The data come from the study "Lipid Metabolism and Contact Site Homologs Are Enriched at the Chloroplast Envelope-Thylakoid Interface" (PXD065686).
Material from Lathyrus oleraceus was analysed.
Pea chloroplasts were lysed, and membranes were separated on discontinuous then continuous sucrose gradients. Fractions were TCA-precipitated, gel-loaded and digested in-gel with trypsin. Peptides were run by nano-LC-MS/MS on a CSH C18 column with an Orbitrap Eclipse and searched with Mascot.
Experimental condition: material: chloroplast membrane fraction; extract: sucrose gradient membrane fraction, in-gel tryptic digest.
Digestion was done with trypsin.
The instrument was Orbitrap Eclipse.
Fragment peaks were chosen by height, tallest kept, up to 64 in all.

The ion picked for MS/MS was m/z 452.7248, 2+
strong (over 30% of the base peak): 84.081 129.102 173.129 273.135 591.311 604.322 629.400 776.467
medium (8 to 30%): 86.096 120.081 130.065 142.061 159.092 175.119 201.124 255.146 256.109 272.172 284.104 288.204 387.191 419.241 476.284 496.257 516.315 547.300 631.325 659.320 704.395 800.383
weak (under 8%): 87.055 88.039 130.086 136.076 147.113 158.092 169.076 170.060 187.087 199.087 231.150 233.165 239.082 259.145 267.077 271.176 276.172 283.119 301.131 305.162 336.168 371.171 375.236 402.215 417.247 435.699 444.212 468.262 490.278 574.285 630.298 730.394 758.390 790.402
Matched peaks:
y1 +R	175.119
y2 +P	272.172
y3 +F	419.241
y4 +A	490.278
y5 +G	547.300
y6 +G	604.322
y7 +W	790.402
b2 +NW	301.131
y1-NH3	158.092
y2-NH3	255.146
y3-NH3	402.215
y7-NH3++	387.191
b2-H2O	283.119
b2-NH3	284.104
a1	87.055
a2	273.135
parent-NH3++	444.212
imm. F	120.081
imm. W	159.092
Sequence: NWGGAFPR (99%)
Mods: none; Formula: C42H57N13O10; Error: -0.1 ppm; Matched intensity: 36%; Organism: Pisum sativum; Neutral mass: 903.435 Da
Likely interfering peptide: KFIVELR, charge 2, m/z 452.78; its peaks: b2 276.172, y2 288.204, y3 417.247, y4 516.315, y5 629.400, y6 776.467